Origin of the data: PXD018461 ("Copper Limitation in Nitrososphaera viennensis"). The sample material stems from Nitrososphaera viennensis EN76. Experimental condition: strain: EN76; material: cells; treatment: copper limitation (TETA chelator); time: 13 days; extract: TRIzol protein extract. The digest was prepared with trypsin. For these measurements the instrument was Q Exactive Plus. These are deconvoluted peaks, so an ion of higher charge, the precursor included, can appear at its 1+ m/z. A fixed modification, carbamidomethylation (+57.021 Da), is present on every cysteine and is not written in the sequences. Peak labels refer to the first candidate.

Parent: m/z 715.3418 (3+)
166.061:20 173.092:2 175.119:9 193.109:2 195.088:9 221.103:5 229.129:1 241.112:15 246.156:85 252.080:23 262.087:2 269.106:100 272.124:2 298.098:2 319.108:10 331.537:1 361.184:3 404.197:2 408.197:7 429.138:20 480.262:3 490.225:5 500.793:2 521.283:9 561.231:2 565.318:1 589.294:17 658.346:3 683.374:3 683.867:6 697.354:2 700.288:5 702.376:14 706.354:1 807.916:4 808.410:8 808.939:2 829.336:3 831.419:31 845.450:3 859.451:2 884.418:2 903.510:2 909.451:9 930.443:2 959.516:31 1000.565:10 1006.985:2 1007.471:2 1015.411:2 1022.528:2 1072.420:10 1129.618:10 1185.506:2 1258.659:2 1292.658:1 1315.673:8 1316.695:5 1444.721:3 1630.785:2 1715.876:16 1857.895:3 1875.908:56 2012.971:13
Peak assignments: 269.106 -> b2 | 246.156 -> y2 | 1875.908 -> y17 | 959.516 -> y8 | 831.419 -> y7 | 429.138 -> b3 | 589.294 -> y5 | 1715.876 -> y16 | 241.112 -> a2 | 702.376 -> y6 | 2012.971 -> y18 | 1072.420 -> b10 | 1129.618 -> y10 | 319.108 -> internal CTG | 175.119 -> y1 | 1315.673 -> y12 | 700.288 -> b6 | 490.225 -> y4 | 807.916 -> y15(2+) | 658.346 -> y12(2+) | 1857.895 -> y17-H2O | 480.262 -> y8(2+) | 829.336 -> b7 | 1444.721 -> y13 | 361.184 -> y3 | 298.098 -> internal HC | 1185.506 -> b11 | 262.087 -> internal CT | 1006.985 -> y18(2+) | 1258.659 -> y11 | 565.318 -> y10(2+) | 229.129 -> y2-NH3
Rank 1: MHCTGLEGEGIKEIVEDAR [99%]
Modifications: only the fixed ones
Precursor mass error: -0.1 ppm
Matched intensity: 76%
Protein match: Ferritin, Dps family protein (dps3, A0A060HM71)
Observed mass: 2143.004 Da